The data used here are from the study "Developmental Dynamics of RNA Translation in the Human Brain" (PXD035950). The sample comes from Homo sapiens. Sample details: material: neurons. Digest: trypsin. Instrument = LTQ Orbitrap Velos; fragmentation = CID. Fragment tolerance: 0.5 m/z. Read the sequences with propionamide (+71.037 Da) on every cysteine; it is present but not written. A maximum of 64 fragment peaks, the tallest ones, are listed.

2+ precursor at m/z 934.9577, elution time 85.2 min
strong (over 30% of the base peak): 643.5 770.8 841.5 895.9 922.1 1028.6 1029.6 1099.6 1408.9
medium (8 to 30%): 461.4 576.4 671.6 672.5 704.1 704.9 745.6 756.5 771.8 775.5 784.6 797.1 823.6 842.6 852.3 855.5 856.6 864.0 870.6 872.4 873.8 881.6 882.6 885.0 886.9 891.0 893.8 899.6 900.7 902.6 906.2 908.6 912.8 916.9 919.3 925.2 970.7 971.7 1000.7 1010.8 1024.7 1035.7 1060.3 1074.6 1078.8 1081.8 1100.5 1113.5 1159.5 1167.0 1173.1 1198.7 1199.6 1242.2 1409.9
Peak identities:
461.4  y3+ or b3+
576.4  y4+
643.5  a5+
671.6  b5+
770.8  b6+
771.8  b6+ isotope
823.6  y7-H2O+
841.5  y7+
842.6  y7+ isotope
881.6  b7-H2O+
899.6  b7+
900.7  b7+ isotope
970.7  y8+
971.7  y8+ isotope
1028.6  b8+
1029.6  b8+ isotope
1099.6  y9+
1100.5  y9+ isotope
1198.7  y10+
1199.6  y10+ isotope
1408.9  y12+
1409.9  y12+ isotope
ID: LW[Dioxidation]EPLVEEPPADQWK [0.85] / something else [0.15]
Formula: C87H125N19O27 | Matched intensity: 49% | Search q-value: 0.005 | Observed mass: 1867.901 Da | Order taken from the database: L1-E3, P4-L5, P9-A11, D12-K15